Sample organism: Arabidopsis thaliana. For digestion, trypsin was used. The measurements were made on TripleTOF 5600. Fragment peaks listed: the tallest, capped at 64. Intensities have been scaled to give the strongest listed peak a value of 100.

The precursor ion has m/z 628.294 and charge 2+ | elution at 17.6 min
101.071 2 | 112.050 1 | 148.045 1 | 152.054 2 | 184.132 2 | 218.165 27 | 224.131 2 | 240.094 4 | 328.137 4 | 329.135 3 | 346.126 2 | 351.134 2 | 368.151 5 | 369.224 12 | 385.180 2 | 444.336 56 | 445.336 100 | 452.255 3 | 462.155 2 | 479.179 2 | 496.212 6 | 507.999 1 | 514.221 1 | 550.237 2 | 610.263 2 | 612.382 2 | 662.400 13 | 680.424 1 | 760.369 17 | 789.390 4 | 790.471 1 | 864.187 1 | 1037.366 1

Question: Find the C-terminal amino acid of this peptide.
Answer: Arginine (R)

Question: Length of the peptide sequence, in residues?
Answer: The peptide has 10 residues.

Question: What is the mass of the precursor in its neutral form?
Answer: Multiplying (m/z − 1.00728) by 2 gives a neutral mass of 1254.573 Da.

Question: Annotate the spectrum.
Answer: 369.224 -> y3 +PPR, 550.237 -> y4 +T[+79.9663], 760.369 -> y6 +PL, 240.094 -> b2 +[-17.0265]-QQ, 368.151 -> b3 +Q, 496.212 -> b4 +Q, 452.255 -> y4-98, 662.400 -> y6-98, 790.471 -> y7-98, 351.134 -> b3-17, 479.179 -> b4-17, 789.390 -> b7-98, 385.180 -> int. QQQ, 101.071 -> imm. Q

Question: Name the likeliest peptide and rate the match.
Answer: [-17.0265]-QQQQPLT[+79.9663]PPR
Certainty: firm, 99%

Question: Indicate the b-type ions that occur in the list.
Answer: b2, b3 and b4.

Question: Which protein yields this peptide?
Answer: Putative extensin (At2g46630, Q9ZNU3), residues 69 to 78.

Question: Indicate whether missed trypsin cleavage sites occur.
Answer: Missed cleavages: none.

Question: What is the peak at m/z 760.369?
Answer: The signal at m/z 760.369 corresponds to y6, namely the last 6 residues (PLTPPR), charge 1+.